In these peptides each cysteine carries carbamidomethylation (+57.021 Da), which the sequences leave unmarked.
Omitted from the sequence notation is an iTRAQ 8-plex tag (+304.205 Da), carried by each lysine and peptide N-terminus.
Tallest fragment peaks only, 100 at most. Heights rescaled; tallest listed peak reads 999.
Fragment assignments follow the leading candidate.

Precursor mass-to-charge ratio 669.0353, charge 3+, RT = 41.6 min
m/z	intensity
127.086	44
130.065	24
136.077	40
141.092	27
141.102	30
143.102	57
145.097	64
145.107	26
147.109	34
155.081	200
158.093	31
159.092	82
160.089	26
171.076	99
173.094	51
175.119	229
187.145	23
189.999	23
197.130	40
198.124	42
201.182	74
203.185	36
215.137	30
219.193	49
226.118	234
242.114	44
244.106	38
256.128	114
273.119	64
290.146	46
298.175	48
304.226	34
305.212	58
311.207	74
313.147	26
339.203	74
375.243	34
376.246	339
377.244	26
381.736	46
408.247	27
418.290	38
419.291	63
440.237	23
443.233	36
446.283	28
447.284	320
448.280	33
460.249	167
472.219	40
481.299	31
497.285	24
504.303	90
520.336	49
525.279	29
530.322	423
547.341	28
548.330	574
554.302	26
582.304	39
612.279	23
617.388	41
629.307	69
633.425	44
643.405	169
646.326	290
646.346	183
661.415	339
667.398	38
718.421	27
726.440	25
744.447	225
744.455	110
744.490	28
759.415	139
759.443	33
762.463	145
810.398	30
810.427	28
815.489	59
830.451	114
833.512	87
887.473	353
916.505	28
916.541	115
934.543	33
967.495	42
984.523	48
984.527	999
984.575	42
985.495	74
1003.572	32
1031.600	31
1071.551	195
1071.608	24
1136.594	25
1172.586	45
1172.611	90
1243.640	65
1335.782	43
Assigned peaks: 175.119 (y1), 290.146 (y2), 460.249 (y4), 646.326 (y5), 759.415 (y6), 830.451 (y7), 887.473 (y8), 984.527 (y9), 1071.551 (y10), 1172.611 (y11), 1243.640 (y12), 376.246 (b1), 447.284 (b2), 548.330 (b3), 661.415 (b4), 762.463 (b5), 833.512 (b6), 934.543 (b7), 158.093 (y1-17), 273.119 (y2-17), 443.233 (y4-17), 629.307 (y5-17), 967.495 (y9-17), 530.322 (b3-18), 643.405 (b4-18), 744.455 (b5-18), 815.489 (b6-18), 916.541 (b7-18), 1003.572 (b8-18), 419.291 (a2), 520.336 (a3), 633.425 (a4), 127.086 (internal-PG-28), 155.081 (internal-PG), 187.145 (internal-TI-28), 197.130 (internal-TI-18), 215.137 (internal-TI), 226.118 (internal-PGA), 242.114 (internal-SPG), 244.106 (internal-WG), 313.147 (internal-SPGA), 339.203 (internal-PGAL), 472.219 (internal-WGLD), 525.279 (internal-PGALW), 582.304 (internal-PGALWG), 159.092 (imm W), 305.212 (intact tag)
Best candidate: AATITATSPGALWGLDR, probability 99%
Modifications: only the fixed ones
Molecular formula: C82[13C]7H145N24[15N]O27
Calculated monoisotopic mass: 2004.0947 Da
Intensity explained: 74%
Cleavages seen: 15 of 16
Order not fixed by the main ion series: G14-L15

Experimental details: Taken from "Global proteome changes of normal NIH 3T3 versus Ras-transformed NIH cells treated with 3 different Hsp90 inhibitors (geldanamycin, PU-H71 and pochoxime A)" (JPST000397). This one is from Mus musculus. Conditions of this sample: material: cultured fibroblast cells; time: 24 h treatment; medium: DMEM with 10% fetal bovine serum; mixed in run: normal NIH-3T3 and Ras-transformed NIH-3T3 cells treated with vehicle (DMSO), geldanamycin, PU-H71 or pochoxime A. Protease for the digest: trypsin. The instrument in this experiment was TripleTOF 5600.